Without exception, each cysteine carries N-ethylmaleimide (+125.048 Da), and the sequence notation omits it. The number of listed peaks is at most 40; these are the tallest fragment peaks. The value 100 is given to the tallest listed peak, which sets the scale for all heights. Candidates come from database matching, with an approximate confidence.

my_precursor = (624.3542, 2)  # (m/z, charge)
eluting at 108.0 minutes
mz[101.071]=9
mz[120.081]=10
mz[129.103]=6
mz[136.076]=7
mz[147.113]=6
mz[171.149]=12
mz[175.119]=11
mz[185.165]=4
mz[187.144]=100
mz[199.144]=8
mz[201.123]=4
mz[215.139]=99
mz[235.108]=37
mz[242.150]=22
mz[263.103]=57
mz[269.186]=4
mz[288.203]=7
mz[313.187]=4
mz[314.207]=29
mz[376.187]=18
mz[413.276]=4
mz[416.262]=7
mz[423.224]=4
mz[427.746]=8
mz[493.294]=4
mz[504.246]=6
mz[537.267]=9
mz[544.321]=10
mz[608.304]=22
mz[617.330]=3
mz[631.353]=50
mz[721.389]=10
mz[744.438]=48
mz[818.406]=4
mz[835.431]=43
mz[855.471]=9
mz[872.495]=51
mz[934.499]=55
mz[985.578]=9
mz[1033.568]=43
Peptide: TLVVNIANFEK
Match probability: 99%
Also possible: none
Calculated monoisotopic mass: 1246.6921 Da | Backbone bonds with an ion: 8 of 10 | Protein: D4, isoform A (d4, Q7K3G5) | Residues the ladder does not order: T1-L2, F9-E10
Ions assigned:
mz[101.071]=9 <?>
mz[120.081]=10 <immonium F>
mz[129.103]=6 <y1-H2O>
mz[136.076]=7 <?>
mz[147.113]=6 <y1>
mz[171.149]=12 <int VV-CO>
mz[175.119]=11 <?>
mz[185.165]=4 <?>
mz[187.144]=100 <a2>
mz[199.144]=8 <int VV>
mz[201.123]=4 <?>
mz[215.139]=99 <b2>
mz[235.108]=37 <?>
mz[242.150]=22 <?>
mz[263.103]=57 <?>
mz[269.186]=4 <?>
mz[288.203]=7 <?>
mz[313.187]=4 <int VVN>
mz[314.207]=29 <b3>
mz[376.187]=18 <?>
mz[413.276]=4 <b4>
mz[416.262]=7 <?>
mz[423.224]=4 <y3>
mz[427.746]=8 <?>
mz[493.294]=4 <?>
mz[504.246]=6 <?>
mz[537.267]=9 <y4>
mz[544.321]=10 <?>
mz[608.304]=22 <y5>
mz[617.330]=3 <?>
mz[631.353]=50 <?>
mz[721.389]=10 <y6>
mz[744.438]=48 <?>
mz[818.406]=4 <y7-NH3>
mz[835.431]=43 <y7>
mz[855.471]=9 <?>
mz[872.495]=51 <?>
mz[934.499]=55 <y8>
mz[985.578]=9 <?>
mz[1033.568]=43 <y9>
Probable second peptide in the scan: DFIQLSQQLR [z=2] - y1 at 175.119 | b2 at 263.103 | y2 at 288.203 | b3 at 376.187 | y3 at 416.262 | b4 at 504.246 | y4 at 544.321 | b5 at 617.330 | y5 at 631.353 | y6 at 744.438 | y7 at 872.495 | y8 at 985.578

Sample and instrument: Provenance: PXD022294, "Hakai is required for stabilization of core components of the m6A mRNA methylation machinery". The analysed material came from Drosophila melanogaster. The sample: strain: S2R+; material: cells; silac mix: Hakai knockdown (heavy) vs lacZ control knockdown (light), forward. Enzymatic digestion was performed using trypsin. Fragment spectra were generated by HCD and measured on Q Exactive Plus.